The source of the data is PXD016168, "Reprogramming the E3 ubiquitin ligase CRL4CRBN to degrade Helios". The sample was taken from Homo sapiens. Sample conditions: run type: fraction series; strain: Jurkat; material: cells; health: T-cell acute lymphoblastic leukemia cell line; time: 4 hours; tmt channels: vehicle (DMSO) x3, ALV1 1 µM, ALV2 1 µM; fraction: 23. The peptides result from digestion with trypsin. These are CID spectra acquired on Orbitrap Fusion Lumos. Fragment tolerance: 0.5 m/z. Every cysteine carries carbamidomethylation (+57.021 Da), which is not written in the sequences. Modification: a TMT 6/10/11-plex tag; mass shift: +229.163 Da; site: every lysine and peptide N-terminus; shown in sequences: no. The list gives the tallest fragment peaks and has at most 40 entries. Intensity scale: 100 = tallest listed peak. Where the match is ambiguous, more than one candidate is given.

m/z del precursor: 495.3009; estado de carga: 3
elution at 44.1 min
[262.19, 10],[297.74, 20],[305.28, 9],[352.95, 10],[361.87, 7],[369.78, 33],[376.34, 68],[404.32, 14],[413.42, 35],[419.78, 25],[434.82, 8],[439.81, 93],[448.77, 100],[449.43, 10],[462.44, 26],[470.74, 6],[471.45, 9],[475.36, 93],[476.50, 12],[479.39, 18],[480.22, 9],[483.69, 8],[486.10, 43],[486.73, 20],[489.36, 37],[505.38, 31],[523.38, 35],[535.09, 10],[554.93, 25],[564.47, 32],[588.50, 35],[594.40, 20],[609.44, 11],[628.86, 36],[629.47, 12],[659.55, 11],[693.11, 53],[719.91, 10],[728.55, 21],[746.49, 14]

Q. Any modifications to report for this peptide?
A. No, none.

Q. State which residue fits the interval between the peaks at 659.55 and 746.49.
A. It works out to 86.94, which fits serine (S) (residue mass 87.03).

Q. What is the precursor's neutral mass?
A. Taking the proton mass 1.00728 off the m/z and then multiplying by 3 gives 1482.881 Da.

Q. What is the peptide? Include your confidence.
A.
* ELHESAIVK [confident, 99%]

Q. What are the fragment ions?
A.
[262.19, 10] [n/a],[297.74, 20] [n/a],[305.28, 9] [b3 2+],[352.95, 10] [n/a],[361.87, 7] [n/a],[369.78, 33] [b4 2+],[376.34, 68] [y1],[404.32, 14] [b5-H2O 2+],[413.42, 35] [b5 2+],[419.78, 25] [n/a],[434.82, 8] [n/a],[439.81, 93] [n/a],[448.77, 100] [b6 2+],[449.43, 10] [n/a],[462.44, 26] [n/a],[470.74, 6] [n/a],[471.45, 9] [n/a],[475.36, 93] [y2],[476.50, 12] [y2 isotope],[479.39, 18] [n/a],[480.22, 9] [n/a],[483.69, 8] [n/a],[486.10, 43] [n/a],[486.73, 20] [n/a],[489.36, 37] [prec-H2O 3+],[505.38, 31] [b7 2+],[523.38, 35] [n/a],[535.09, 10] [n/a],[554.93, 25] [n/a],[564.47, 32] [n/a],[588.50, 35] [y3],[594.40, 20] [n/a],[609.44, 11] [b3],[628.86, 36] [n/a],[629.47, 12] [n/a],[659.55, 11] [y4],[693.11, 53] [n/a],[719.91, 10] [n/a],[728.55, 21] [n/a],[746.49, 14] [y5]

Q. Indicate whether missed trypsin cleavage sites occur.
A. None were missed.

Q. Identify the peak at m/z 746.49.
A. You are looking at y5 at m/z 746.49, which corresponds to the last 5 residues (SAIVK), charge 1+.